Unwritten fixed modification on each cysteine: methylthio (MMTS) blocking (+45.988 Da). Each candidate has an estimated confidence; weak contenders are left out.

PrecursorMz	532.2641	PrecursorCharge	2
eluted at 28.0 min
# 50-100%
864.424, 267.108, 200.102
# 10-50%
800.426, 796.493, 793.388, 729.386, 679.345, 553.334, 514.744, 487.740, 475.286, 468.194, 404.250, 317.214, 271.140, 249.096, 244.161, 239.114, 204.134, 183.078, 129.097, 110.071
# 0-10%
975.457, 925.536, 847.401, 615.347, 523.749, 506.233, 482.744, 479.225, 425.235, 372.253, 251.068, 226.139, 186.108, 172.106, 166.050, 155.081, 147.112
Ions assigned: y1 (147.112), y2 (204.134), y3 (317.214), y4 (404.250), y5 (475.286), y7 (679.345), y8 (793.388), y9 (864.424), b2 (200.102), b3 (271.140), y7-CH4SO (615.347), y8-CH4SO (729.386), y9-CH4SO (800.426), y9-NH3 (847.401), y10-NH3 (975.457), y10-H2O^2 (487.740), b2-NH3 (183.078), a2 (172.106), precursor-NH3^2 (523.749)
Leading candidate: AQANGM[Oxidation]ASLGK (near certain, 99%)
Modified residues: oxidation on M6; Precursor error: +0.8 ppm; Share of listed intensity explained: 62%; Backbone bonds with an ion: 8 of 10; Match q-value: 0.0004; From protein: Fructose-bisphosphate aldolase (HPBE_LOCUS19354, A0A3P8F538); Taxon: Heligmosomoides polygyrus; Stretches of unproven order: A1-Q2, G5-M6

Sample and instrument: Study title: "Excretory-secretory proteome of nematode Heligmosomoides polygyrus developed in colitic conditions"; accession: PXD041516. Sampled organism(s): Heligmosomoides polygyrus bakeri. L4 larvae collected 6 days post infection, cultured in vitro by sex; excretory-secretory proteins trypsin digested; LC-MS/MS on LTQ Orbitrap Elite (HCD); Mascot search against NCBInr Nematoda. Experimental condition: material: excretory-secretory products; time: L4 stage (6 days post infection). Digestion of the proteins employed trypsin. Acquisition instrument: LTQ Orbitrap Elite.